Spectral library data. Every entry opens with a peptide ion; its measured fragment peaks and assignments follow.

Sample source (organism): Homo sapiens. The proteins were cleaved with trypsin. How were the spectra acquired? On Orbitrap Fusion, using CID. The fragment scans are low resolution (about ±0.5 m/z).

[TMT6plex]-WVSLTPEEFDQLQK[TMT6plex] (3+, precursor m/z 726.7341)
376.25 28 y1+
504.31 50 y2+
505.31 14 y2+ isotope
516.33 6
602.34 6 b3+
615.88 28
617.51 16 y3+
618.39 9
624.85 13
651.91 28
660.62 11
673.55 8
674.45 73
675.52 5
682.16 16 y9++
700.57 14
711.09 6
714.52 5
715.43 17 b4+
716.34 8 b4+ isotope
717.90 29
719.02 7
721.29 10
746.19 8
747.33 7
748.51 5
766.03 5
781.16 5
782.01 8
816.44 31 b5+
817.50 20 b5+ isotope
818.44 5
838.29 100 b12++
839.06 17
847.18 5
860.45 7 y5+
876.90 13
902.50 13
925.60 6
1043.47 6
Estimated probability: 99%

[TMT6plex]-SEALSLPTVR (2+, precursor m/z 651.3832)
230.14 9
285.67 20
376.25 18
446.17 16 b2+
455.24 8 y4-NH3+
456.70 10
472.23 12 y4+
496.39 7
517.13 9 b3+
523.28 7
570.33 38
571.23 16
623.33 10
628.04 7
629.12 22
630.24 20
633.35 13
635.49 10
639.70 9
642.46 33 precursor-H2O++
672.39 14 y6+
683.39 10
691.73 100
692.59 8
699.27 9 b5-H2O+
701.34 10
707.17 11
717.37 20 b5+
750.81 9
768.33 18
780.81 10
785.36 7 y7+
812.50 22 b6-H2O+
830.45 27 b6+
856.57 23 y8+
985.52 9 y9+
1072.53 11
1145.62 11
1146.60 11
1147.61 23
Estimated probability: 99%